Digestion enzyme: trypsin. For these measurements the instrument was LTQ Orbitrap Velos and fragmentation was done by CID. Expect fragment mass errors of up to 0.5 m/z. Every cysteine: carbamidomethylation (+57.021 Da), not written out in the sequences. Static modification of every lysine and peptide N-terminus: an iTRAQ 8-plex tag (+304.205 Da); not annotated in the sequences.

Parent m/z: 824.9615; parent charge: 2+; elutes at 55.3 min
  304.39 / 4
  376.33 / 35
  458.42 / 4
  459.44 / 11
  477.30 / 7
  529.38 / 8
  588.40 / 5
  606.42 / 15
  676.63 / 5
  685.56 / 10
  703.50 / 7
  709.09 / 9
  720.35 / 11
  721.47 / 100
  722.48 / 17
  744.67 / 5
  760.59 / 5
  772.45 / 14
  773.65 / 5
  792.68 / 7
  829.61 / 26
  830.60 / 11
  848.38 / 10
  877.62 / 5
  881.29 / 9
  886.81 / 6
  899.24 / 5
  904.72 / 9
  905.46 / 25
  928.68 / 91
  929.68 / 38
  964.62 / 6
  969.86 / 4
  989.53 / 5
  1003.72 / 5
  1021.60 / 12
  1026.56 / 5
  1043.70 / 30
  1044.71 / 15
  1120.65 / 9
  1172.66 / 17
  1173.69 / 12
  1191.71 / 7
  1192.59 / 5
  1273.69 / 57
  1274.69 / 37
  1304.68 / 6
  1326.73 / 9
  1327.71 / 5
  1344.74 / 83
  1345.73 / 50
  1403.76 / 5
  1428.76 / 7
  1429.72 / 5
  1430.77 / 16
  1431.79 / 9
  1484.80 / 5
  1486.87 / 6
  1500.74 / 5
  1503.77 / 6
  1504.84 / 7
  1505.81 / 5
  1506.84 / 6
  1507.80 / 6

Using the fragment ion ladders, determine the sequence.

The precursor has m/z 824.9615 and charge 2+, which gives a neutral mass of 1647.908 Da.

The y series is read from the C-terminus and starts from water plus a proton (19.018):
y? 458.42: +439.40 = an open gap
y? 529.38: +70.96 = A
y? 685.56: +156.18 = maybe R, or G + V; order not shown
y? 772.45: +86.89 = S
y? 829.61: +57.16 = G
y? 928.68: +99.07 = V
y? 1043.70: +115.02 = D
y? 1172.66: +128.96 = E
y? 1273.69: +101.03 = T
MH+ - last y ion: 375.23 = A with the terminal +304.21

The b-ion series, read from the N-terminus, with a start of 1.007 (one proton):
b1 376.33: +375.32 = A with the terminal +304.21
b2 477.30: +100.97 = T
b3 606.42: +129.12 = E
b4 721.47: +115.05 = D
b? 877.62: +156.15 = maybe R, or G + V; order not shown
b? 964.62: +87.00 = S
b? 1021.60: +56.98 = G
b? 1120.65: +99.05 = V
b? 1191.71: +71.06 = A
b? 1304.68: +112.97 = L/I
b? 1403.76: +99.08 = V
How far from the last b ion to MH+ minus water? 227.15 = maybe A + R, or L/I + N, or Q + V; order not shown

From these steps alone: ATEDVGSGVALV<gap 227.15>. L = Leu or Ile.

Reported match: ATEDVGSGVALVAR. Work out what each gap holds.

AR accounts for the 227.15 gap (calc. 227.138).
The peptide's calculated mass is 1647.910 Da.

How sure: firm, 99%
Assignments: 721.47 b4, 928.68 y10, 1273.69 y13, 929.68 y10 M+1, 1274.69 y13 M+1, 376.33 b1, 1043.70 y11, 829.61 y9, 722.48 b4 M+1, 1172.66 y12, 606.42 b3, 1044.71 y11 M+1, 772.45 y8, 1021.60 b8, 830.60 y9 M+1, 459.44 b2-H2O, 685.56 y7, 1120.65 b9, 529.38 y5, 1191.71 b10, 703.50 b4-H2O, 477.30 b2, 1304.68 b11, 964.62 b7, 1403.76 b12, 1026.56 y11-NH3, 877.62 b6, 588.40 b3-H2O, 773.65 y8 M+1, 1003.72 b8-H2O, 1192.59 b10 M+1, 458.42 y4